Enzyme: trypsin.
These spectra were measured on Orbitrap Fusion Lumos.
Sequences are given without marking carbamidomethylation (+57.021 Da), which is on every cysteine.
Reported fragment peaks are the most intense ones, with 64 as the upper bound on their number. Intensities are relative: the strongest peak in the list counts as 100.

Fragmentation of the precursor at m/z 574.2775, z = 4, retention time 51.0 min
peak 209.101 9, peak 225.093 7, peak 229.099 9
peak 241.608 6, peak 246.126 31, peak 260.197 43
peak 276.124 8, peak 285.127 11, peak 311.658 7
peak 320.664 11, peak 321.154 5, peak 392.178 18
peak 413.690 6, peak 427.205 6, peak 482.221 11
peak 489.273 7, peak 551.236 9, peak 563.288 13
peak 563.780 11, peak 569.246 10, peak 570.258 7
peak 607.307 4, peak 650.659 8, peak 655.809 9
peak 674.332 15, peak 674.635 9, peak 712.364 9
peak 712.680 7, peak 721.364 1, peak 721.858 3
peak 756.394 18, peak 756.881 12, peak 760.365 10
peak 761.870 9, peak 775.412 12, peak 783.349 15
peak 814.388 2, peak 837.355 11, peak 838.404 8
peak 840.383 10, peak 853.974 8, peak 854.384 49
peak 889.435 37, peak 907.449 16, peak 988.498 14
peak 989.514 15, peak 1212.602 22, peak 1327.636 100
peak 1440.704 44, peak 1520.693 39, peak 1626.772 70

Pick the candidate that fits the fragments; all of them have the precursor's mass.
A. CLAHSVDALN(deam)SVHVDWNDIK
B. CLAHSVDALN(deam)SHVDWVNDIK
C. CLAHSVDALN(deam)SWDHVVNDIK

B
Compare the matched b and y ions: 16 for A, 18 for B and 15 for C.

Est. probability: 98%
Assigned peaks: a2 246.126, y2 260.197, b5-H2O++ 276.124, b5++ 285.127, b7++ 392.178, b4 482.221, y4 489.273, b5-H2O 551.236, y9++ 563.288, b5 569.246, y17+++ 650.659, y11-NH3++ 655.809, y18+++ 674.332, y6-H2O 756.394, b7 783.349, b8 854.384, y7 889.435, y8 988.498, y10 1212.602, y11 1327.636, y12 1440.704, b14 1520.693, y14 1626.772